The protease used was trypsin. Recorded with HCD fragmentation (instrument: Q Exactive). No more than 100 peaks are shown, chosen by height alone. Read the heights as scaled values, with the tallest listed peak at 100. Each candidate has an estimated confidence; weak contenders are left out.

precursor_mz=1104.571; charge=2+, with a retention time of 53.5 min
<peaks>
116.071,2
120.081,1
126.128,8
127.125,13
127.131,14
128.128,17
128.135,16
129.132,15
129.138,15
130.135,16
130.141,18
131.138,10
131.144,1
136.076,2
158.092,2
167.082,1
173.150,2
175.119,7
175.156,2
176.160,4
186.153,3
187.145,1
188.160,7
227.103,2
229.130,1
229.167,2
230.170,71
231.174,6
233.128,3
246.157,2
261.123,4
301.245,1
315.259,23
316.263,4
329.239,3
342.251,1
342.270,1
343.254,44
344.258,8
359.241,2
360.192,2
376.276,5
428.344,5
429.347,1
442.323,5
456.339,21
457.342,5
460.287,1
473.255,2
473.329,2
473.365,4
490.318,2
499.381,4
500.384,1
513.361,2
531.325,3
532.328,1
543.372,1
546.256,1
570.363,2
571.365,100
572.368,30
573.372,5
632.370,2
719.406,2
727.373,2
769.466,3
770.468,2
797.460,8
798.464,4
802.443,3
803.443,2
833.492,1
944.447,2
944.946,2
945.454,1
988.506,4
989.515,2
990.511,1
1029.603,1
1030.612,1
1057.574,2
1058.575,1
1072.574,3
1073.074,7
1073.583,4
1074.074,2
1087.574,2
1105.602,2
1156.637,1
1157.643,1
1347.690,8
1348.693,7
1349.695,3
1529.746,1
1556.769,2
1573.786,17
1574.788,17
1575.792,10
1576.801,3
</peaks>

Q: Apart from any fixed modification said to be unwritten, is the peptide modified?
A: Yes, report a TMT 6/10/11-plex tag on the N-terminus and oxidation on M11.

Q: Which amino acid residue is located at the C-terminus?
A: That is arginine (R).

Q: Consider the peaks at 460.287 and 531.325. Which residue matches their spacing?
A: The gap comes to 71.038. The residue that fits is alanine (A), residue mass 71.037.

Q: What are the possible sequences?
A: (tmt)-LLDPEPYVGEM(ox)STATLAR (0.99)

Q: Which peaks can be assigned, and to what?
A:
b3: 571.37
intact tag: 230.17
b1: 343.25
b3 isotope: 572.37
a1: 315.26
b2: 456.34
tag reporter: 130.14
y15-CH4SO: 1573.79
tag reporter: 128.13
y15-CH4SO isotope: 1574.79
tag reporter: 130.14
tag reporter: 128.14
tag reporter: 129.14
tag reporter: 129.13
tag reporter: 127.13
tag reporter: 127.13
tag reporter: 131.14
y15-CH4SO 2nd isotope: 1575.79
b5: 797.46
tag reporter: 126.13
y13-CH4SO: 1347.69
b1 isotope: 344.26
prec-CH4SO^2+ isotope: 1073.07
y1: 175.12
y13-CH4SO isotope: 1348.69
intact tag isotope: 231.17
b3 2nd isotope: 573.37
a2: 428.34
b2 isotope: 457.34
y10-CH4SO: 988.51
b5 isotope: 798.46
int. PY: 261.12
a1 isotope: 316.26
prec-CH4SO^2+ 2nd isotope: 1073.58
y8-CH4SO: 802.44
prec-CH4SO^2+: 1072.57
int. PY-CO: 233.13
y13-CH4SO 2nd isotope: 1349.70
y5: 531.33
a5: 769.47
y15-CH4SO 3rd isotope: 1576.80
int. PE: 227.10
y10-CH4SO isotope: 989.52
y6: 632.37
imm(Y): 136.08
y1-NH3: 158.09
y3: 359.24
y7: 719.41
a5 isotope: 770.47
y2: 246.16
y11-CH4SO: 1087.57
y8-CH4SO isotope: 803.44
b7: 1057.57
int. PYV: 360.19
a2 isotope: 429.35
y2-NH3: 229.13
b7 isotope: 1058.58
b8 isotope: 1157.64
y4: 460.29
b8: 1156.64
int. PYVGE: 546.26
tag reporter: 131.14
y5 isotope: 532.33
y10-CH4SO 2nd isotope: 990.51
a3: 543.37